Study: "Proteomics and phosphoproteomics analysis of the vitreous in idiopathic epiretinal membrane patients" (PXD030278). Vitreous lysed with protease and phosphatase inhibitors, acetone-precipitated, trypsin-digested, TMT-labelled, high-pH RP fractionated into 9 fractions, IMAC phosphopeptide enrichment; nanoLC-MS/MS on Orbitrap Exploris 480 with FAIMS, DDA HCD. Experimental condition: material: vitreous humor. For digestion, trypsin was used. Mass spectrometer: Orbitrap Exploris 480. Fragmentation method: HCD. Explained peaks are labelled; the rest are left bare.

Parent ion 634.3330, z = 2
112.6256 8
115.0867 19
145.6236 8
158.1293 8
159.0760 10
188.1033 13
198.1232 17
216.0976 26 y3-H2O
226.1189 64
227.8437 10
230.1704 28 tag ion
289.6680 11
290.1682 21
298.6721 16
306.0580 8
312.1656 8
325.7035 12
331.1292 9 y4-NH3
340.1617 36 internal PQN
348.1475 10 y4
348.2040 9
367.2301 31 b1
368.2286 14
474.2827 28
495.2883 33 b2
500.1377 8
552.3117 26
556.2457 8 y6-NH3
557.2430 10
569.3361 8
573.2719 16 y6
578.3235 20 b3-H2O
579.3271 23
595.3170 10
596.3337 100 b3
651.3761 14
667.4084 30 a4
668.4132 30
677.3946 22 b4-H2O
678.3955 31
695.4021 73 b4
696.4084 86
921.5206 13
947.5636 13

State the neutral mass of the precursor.
Multiplying (m/z − 1.00728) by 2 gives a neutral mass of 1266.651 Da.

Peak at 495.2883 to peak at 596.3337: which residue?
Measured gap 101.0454 versus residue mass 101.0477: a match to threonine (T).

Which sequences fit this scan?
(tmt)-HQTVPQNTGG, 99%

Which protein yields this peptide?
Serotransferrin (TF, P02787), residues 554 to 563.

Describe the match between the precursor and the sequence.
m/z calculated: 634.3333. Resulting error: -0.4 ppm.

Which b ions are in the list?
b1, b2, b3 and b4.

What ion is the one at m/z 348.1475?
The peak at m/z 348.1475 comes from y4, that is, the last 4 residues (NTGG), charge 1+.